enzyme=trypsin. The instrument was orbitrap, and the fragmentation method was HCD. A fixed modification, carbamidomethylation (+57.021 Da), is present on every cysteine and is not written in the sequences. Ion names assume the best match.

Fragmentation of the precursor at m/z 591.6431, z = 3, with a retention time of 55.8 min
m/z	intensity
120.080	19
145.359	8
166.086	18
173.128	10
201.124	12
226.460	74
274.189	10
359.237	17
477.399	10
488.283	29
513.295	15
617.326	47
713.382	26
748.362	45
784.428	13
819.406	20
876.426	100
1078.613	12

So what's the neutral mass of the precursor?
Neutral mass = 3 × (m/z − 1.00728) = 1771.907 Da.

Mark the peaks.
y3+ +ALR = 359.237 | y4+ +E = 488.283 | y5+ +E = 617.326 | y6+ +M = 748.362 | y7+ +A = 819.406 | y8+ +G = 876.426 | b2+ +IS = 201.124 | b6+ = 513.295 | b8+ +AE = 713.382 | b9+ +A = 784.428 | a2+ = 173.128

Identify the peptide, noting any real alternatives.
ISAGLAAEALGAMEEALR (high)

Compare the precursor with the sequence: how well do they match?
Against the calculated m/z of 591.6452, the error is -3.6 ppm.

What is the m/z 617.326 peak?
The identity of the m/z 617.326 peak is y5+: the last 5 residues (EEALR), charge 1+.

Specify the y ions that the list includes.
y3, y4, y5, y6, y7 and y8.